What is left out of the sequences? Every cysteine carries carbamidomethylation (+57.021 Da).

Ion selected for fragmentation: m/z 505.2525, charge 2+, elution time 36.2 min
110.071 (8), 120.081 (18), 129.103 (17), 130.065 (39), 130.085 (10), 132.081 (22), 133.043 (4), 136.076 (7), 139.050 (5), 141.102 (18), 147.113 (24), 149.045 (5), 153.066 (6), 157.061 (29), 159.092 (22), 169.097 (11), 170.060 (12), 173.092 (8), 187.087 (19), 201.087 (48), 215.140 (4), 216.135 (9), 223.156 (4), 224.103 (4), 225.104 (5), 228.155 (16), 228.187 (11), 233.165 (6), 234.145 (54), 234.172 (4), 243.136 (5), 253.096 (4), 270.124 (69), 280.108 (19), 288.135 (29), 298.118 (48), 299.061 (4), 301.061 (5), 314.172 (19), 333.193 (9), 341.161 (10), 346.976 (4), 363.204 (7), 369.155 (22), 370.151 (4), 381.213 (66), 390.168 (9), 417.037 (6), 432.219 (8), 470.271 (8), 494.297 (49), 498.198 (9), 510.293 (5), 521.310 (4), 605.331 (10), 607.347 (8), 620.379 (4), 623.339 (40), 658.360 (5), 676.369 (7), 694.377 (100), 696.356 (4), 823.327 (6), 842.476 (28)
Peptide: EWAEIFSK
Est. probability: 99%
Alternatives: none in contention
PTMs: none
Calculated mass: 1008.4916 Da
Mass error: -1.2 ppm
From protein: Phospholipase B-like (PLBD1, A0A9L0S1D6)
Residues: 339-346
Protein's organism: Equus caballus
Observed mass: 1008.490 Da
Residues whose order the peaks leave open: E1-W2
Peak identities: 147.113 = y1 +K | 234.145 = y2 +S | 381.213 = y3 +F | 494.297 = y4 +I | 623.339 = y5 +E | 694.377 = y6 +A | 129.103 = y1-H2O | 130.085 = y1-NH3 | 216.135 = y2-H2O | 363.204 = y3-H2O | 605.331 = y5-H2O | 676.369 = y6-H2O | 432.219 = y7-NH3^2 | 298.118 = b2-H2O | 369.155 = b3-H2O | 498.198 = b4-H2O | 288.135 = a2 | 173.092 = internal-AE-CO | 201.087 = internal-AE | 215.140 = internal-EI-CO | 243.136 = internal-EI | 314.172 = internal-AEI | 120.081 = imm(F) | 159.092 = imm(W)

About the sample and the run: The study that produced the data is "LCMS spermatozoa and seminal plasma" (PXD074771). The origin of the sample is Equus caballus. Sample details: material: spermatozoa (semen pellet). The enzyme used for digestion was trypsin. Data were collected with HCD fragmentation on Q Exactive HF.